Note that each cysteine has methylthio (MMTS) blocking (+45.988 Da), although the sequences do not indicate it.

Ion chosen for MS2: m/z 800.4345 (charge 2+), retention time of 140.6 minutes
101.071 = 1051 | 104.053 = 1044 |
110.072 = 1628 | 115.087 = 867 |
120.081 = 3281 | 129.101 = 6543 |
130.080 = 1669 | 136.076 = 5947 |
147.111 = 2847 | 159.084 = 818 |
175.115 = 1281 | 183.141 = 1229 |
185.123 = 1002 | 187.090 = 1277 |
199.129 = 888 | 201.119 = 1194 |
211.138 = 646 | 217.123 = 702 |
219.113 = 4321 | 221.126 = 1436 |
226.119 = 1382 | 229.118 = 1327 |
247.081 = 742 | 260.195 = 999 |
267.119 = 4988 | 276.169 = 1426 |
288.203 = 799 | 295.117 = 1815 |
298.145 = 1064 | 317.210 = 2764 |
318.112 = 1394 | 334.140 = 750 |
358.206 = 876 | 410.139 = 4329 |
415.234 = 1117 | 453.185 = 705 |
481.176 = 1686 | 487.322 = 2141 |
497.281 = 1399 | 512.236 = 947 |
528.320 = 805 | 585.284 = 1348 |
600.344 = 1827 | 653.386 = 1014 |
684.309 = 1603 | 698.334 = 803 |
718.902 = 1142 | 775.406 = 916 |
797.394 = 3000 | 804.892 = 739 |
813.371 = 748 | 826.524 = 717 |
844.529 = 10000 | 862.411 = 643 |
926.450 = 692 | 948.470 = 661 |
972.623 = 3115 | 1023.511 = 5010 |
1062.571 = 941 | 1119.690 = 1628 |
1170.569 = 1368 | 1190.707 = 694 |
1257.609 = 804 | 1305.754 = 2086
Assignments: imm. M (104.05); imm. F (120.08); y1-H2O+ (129.10); imm. Y (136.08); y1+ (147.11); internal-AF (219.11); y2+ (260.20); a2+ (267.12); internal-FK (276.17); internal-MDA (318.11); internal-DAF (334.14); b3+ (410.14); internal-PFLG (415.23); b4+ (481.18); y5+ (487.32); internal-PFLGI (528.32); y12++ (653.39); y13++ (718.90); y8+ (844.53); y9+ (972.62); y10+ (1119.69); b10+ (1170.57); y11+ (1190.71); y12+ (1305.75)
Leading candidate: YMDAFKPFLGIGLK
Probability correct: 99%
Elemental formula: C78H118N16O18S
Calculated monoisotopic mass: 1598.8531 Da
Cleavages seen: 10 of 13
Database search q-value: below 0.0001
Protein's organism: Gallus gallus
Measured neutral mass: 1598.854 Da
Residues the ladder does not order: P7-L9, I11-G12

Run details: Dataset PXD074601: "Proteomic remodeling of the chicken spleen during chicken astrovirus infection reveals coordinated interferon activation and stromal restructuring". Sample species: Gallus gallus. The sample: strain: specific-pathogen-free White Leghorn; material: spleen; time: 4 days post-infection. Enzymatic digestion was performed using trypsin. Run on Q Exactive.